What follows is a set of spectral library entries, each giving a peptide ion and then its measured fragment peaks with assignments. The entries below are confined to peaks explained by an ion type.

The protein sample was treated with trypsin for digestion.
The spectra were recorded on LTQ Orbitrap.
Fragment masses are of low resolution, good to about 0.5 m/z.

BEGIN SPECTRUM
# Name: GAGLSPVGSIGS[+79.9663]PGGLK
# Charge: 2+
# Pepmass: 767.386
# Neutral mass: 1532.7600
#Mass,RA,annotation
271.3,5,a4
358.3,9,a5
368.2,15,b5-H2O
386.2,22,b5
471.3,38,y5
525.9,13,y12-H3PO4 2+
564.4,13,b7-H2O
569.4,30,y13-H3PO4 2+
574.8,15,y12 2+
582.2,10,b7
597.4,12,y7-H3PO4
618.4,24,y13 2+
638.3,7,y6
639.3,6,b8
695.3,19,y7
703.5,13,y15 2+
708.3,12,b9-H2O
758.4,71,prec-H2O 2+
797.4,6,y9-H3PO4
808.5,8,y8
854.4,20,y10-H3PO4
877.4,5,y9-H2O
878.5,7,b11-H2O
895.4,8,y9
934.4,7,y10-H2O
952.5,27,y10
965.5,20,b12-H3PO4
1050.6,63,y12-H3PO4
1130.5,14,y12-H2O
1137.6,19,y13-H3PO4
1148.5,100,y12
1149.6,14,y12 isotope
1217.6,9,b14
1235.6,31,y13
1289.7,7,b16-H3PO4
END SPECTRUM
Chance of being right: 98%